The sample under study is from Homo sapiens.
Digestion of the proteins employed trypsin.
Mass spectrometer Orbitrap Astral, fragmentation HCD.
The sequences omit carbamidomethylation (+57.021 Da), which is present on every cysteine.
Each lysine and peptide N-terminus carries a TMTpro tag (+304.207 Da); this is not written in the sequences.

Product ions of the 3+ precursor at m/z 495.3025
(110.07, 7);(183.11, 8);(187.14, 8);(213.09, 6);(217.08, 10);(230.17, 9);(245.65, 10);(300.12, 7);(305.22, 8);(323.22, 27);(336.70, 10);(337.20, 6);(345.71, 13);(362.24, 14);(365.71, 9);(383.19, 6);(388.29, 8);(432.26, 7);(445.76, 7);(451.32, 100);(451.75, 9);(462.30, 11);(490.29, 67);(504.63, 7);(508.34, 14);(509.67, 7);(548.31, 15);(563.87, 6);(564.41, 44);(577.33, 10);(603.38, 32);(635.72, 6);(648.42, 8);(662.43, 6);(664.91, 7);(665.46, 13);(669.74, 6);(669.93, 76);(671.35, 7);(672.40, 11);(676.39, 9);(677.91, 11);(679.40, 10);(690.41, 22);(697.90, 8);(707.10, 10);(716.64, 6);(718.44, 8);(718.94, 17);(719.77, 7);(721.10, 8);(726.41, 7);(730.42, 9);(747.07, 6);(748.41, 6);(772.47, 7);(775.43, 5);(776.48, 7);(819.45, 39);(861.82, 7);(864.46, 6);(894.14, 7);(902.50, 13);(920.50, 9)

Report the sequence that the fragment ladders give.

The neutral mass calculated from the precursor m/z 495.3025 and charge 3+ is 1482.886 Da.

From the C-terminus, the y series, with water plus one proton (19.018) as its origin:
y1 451.32: +432.30 = K(+304.21)
y2 564.41: +113.09 = L/I
y3 665.46: +101.05 = T
Remainder from the last y ion to MH+: 818.43 = an unresolved gap

b ladder, read from the N-terminal end, beginning with a proton (1.007):
b1 362.24: +361.23 = G with the terminal +304.21
b2 490.29: +128.05 = Q
b3 603.38: +113.09 = L/I
b4 690.41: +87.03 = S
b5 819.45: +129.04 = E
b6 920.50: +101.05 = T
Between the last b ion and the whole peptide (MH+ - H2O): 545.38 = maybe K(+304.21) + L/I; order not shown

GQISETLK is the matched peptide, and its calculated mass is 1482.890 Da. Telling L from I takes more than these masses.

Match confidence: 99%
Assigned peaks: 451.32 = y1 | 564.41 = y2 | 665.46 = y3 | 362.24 = b1 | 490.29 = b2 | 603.38 = b3 | 690.41 = b4 | 819.45 = b5 | 920.50 = b6 | 648.42 = y3-NH3 | 776.48 = y4-H2O | 432.26 = y5-H2O 2+ | 672.40 = b4-H2O | 902.50 = b6-H2O | 462.30 = a2 | 217.08 = internal SE | 305.22 = intact tag